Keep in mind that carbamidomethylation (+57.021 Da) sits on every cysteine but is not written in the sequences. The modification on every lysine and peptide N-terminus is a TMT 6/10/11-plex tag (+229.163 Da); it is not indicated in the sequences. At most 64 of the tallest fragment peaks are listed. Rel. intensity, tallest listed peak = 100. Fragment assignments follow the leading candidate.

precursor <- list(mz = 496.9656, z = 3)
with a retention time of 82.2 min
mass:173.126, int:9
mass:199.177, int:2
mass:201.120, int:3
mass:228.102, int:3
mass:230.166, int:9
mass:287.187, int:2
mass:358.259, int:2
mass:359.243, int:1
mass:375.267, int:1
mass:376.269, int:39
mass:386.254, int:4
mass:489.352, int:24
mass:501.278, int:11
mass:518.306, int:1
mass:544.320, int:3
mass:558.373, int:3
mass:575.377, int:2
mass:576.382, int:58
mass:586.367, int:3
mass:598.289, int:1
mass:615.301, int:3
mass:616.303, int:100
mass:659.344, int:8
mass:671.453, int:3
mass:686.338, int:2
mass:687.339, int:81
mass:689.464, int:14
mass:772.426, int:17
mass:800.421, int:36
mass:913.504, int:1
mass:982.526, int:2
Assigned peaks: internal LS-CO 173.126, internal LS 201.120, intact tag 230.166, b1 287.187, a2 358.259, y1-NH3 359.243, y1 376.269, b2 386.254, y2 489.352, b3 501.278, y3-H2O 558.373, y3 576.382, b4-H2O 598.289, b4 616.303, a5 659.344, y4-H2O 671.453, b5 687.339, y4 689.464, a6 772.426, b6 800.421, b7 913.504, b8-H2O 982.526
Matches:
* GVDDALLSLK | 99%
Error: -14.4 ppm
Share of listed intensity explained: 95%
Protein: Glutamate receptor ionotropic, NMDA 2B (Grin2b, Q01097)
Species: Mus musculus
Order not shown by the fragments: none

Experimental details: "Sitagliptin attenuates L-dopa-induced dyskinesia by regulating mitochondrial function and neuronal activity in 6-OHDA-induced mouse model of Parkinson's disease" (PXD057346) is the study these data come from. The sample under study is from Mus musculus. The sample: run type: fraction series; material: striatum; mixed conditions: vehicle + L-dopa and sitagliptin + L-dopa; fraction: fraction 03. Proteins were cut into peptides with trypsin. Spectra from Orbitrap Exploris 240, fragmentation method HCD.